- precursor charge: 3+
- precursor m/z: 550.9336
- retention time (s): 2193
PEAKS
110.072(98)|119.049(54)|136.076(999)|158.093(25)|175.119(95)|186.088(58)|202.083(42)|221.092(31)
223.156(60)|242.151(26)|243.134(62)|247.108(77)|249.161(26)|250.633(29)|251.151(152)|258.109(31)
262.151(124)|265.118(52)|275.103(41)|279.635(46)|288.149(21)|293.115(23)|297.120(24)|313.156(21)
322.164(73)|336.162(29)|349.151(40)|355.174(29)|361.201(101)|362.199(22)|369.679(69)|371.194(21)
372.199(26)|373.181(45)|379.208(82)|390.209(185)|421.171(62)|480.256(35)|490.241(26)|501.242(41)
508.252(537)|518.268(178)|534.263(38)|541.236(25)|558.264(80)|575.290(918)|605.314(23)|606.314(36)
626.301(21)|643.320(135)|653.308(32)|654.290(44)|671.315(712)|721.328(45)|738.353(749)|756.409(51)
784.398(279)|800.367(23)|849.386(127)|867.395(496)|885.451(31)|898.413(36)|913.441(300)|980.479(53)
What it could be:
1. HLQEYIEYGQQSR	0.99
Modified residues: none
Molecular formula: C72H107N21O24
Calculated mass: 1649.7798 Da
Backbone bonds with an ion: 11 of 12
Protein's organism: Homo sapiens
Peaks accounted for:
ion	m/z
H immonium	110.07
Y immonium	136.08
y1-NH3	158.09
y1	175.12
int. GQ	186.09
int. YG	221.09
a2	223.16
int. LQ	242.15
int. IE	243.13
y4-H2O^2+	250.63
b2	251.15
int. QE	258.11
y2	262.15
int. EY-CO	265.12
int. EY-H2O	275.10
y5-NH3^2+	279.64
y5^2+	288.15
int. EY	293.12
b5^2+	336.16
int. YGQ	349.15
b3-H2O	361.20
y6^2+	369.68
int. LQE	371.19
y3-H2O	372.20
y3-NH3	373.18
b3	379.21
y3	390.21
int. QEY	421.17
a4	480.26
b4-H2O	490.24
y4-NH3	501.24
b4	508.25
y4	518.27
y5-NH3	558.26
y5	575.29
a5	643.32
b5-H2O	653.31
b5-NH3	654.29
b5	671.32
y6-NH3	721.33
y6	738.35
a6	756.41
b6	784.40
y7-H2O	849.39
y7	867.40
a7	885.45
b7	913.44
y8	980.48

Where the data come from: The analysed material came from Homo sapiens. Tandem mass spectra were obtained by HCD.